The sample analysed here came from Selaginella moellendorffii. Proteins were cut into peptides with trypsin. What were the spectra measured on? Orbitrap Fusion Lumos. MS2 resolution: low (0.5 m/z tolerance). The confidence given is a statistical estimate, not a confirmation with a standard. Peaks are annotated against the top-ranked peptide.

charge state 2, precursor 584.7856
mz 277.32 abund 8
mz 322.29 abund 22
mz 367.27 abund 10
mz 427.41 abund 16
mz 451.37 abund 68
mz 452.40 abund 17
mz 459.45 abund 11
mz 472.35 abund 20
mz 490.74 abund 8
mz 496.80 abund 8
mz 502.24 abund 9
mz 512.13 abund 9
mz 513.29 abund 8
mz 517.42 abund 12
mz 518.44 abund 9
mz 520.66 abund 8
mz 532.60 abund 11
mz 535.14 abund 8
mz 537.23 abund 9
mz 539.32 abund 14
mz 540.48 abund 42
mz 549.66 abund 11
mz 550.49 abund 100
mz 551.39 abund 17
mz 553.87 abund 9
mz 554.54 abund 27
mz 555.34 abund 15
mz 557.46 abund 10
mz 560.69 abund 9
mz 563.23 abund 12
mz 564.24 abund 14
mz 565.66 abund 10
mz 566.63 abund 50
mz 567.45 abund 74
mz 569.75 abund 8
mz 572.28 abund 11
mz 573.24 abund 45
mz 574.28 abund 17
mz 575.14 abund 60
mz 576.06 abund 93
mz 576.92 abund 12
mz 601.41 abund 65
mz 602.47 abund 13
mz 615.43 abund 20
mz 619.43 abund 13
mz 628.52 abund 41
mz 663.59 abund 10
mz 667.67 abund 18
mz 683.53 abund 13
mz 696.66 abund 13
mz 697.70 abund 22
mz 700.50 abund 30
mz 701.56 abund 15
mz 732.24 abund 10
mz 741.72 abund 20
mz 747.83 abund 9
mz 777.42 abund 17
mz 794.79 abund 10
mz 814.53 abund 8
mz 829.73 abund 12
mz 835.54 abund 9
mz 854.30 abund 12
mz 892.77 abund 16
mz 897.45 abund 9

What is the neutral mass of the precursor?
(m/z − 1.00728) × 2 = 1167.557 Da.

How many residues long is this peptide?
Residues: 9.

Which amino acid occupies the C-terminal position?
Arginine, symbol R.

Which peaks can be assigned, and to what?
y2 at 322.29, y3 at 451.37, y4 at 550.49, y5 at 663.59, y6 at 777.42, y7 at 892.77, y8++ at 520.66, b2 at 277.32, b5 at 619.43, b5-H2O at 601.41, b6-H2O at 700.50, precursor-H2O++ at 576.06, y3 iso1 at 452.40, y4 iso1 at 551.39, b5-H2O iso1 at 602.47, b6-H2O iso1 at 701.56

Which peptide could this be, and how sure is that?
EFDNIVEFR
Estimated probability: 99%